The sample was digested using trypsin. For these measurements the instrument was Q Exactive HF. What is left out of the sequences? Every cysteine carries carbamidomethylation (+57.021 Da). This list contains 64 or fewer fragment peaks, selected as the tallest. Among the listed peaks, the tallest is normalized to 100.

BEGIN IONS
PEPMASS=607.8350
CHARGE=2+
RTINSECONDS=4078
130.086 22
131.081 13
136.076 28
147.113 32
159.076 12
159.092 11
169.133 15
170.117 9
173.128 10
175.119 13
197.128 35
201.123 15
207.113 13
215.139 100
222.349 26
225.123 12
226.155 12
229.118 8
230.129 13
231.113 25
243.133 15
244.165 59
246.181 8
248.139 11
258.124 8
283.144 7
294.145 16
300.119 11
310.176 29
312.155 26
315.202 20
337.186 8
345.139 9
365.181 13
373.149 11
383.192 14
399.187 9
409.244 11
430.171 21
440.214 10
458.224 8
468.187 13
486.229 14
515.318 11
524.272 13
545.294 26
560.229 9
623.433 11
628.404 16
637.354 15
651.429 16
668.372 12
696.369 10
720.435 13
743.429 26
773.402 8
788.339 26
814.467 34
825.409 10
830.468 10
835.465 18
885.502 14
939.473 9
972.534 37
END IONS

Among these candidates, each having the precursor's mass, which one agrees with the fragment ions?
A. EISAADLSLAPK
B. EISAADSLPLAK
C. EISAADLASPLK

The answer is A. Matched fragment ions of the b and y series: 10 for A, 7 for B and 8 for C.

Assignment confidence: near certain
Identified fragments: 147.113 is y1, 244.165 is y2, 315.202 is y3, 515.318 is y5, 628.404 is y6, 743.429 is y7, 814.467 is y8, 885.502 is y9, 972.534 is y10, 243.133 is b2, 130.086 is y1-NH3, 226.155 is y2-H2O, 225.123 is b2-H2O, 312.155 is b3-H2O, 383.192 is b4-H2O, 215.139 is a2, 345.139 is internal-SAAD